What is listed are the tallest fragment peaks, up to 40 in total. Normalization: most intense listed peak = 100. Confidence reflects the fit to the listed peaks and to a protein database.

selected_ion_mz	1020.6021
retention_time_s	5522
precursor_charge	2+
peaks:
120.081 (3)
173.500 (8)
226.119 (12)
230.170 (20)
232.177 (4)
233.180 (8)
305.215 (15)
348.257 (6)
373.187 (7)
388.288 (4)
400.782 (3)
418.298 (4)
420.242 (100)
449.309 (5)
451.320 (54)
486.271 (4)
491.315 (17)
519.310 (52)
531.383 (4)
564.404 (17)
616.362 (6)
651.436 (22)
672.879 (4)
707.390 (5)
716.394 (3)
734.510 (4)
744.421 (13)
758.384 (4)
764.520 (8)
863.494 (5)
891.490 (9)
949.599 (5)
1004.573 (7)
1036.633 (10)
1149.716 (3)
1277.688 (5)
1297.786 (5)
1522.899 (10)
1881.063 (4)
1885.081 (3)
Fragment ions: y1 +K[TMTpro] at 451.320; y2 +I at 564.404; y3 +S at 651.436; y4 +L at 764.520; y6 +GQ at 949.599; y7 +S at 1036.633; y8 +L at 1149.716; b1 +[TMTpro]-D at 420.242; b2 +V at 519.310; b3 +P at 616.362; b4 +Q at 744.421; b5 +F at 891.490; b6 +L at 1004.573; a2 at 491.315; a5 at 863.494; int. PQ at 226.119; int. PQF at 373.187; int. PQFL at 486.271; immonium F at 120.081; cleaved tag at 305.215
What it could be:
1. [TMTpro]-DVPQFLSGQLSIK[TMTpro] (99%)
PTMs: a TMTpro tag on the N-terminus and a TMTpro tag on K13
Elemental formula: C81[13C]14H156N18[15N]4O26
Calculated monoisotopic mass: 2039.1912 Da
Error: -0.8 ppm
Intensity explained: 77%
Bonds covered: 11 of 12
Residues whose order the peaks leave open: G8-Q9

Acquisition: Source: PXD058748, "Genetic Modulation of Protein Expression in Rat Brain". Sampled organism(s): Rattus norvegicus. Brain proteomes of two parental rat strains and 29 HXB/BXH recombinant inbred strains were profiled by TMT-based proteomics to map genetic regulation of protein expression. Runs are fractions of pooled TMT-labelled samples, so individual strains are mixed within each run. Conditions of this sample: material: whole brain. Digested with trypsin. Fragmentation by HCD; spectra measured on Orbitrap Fusion.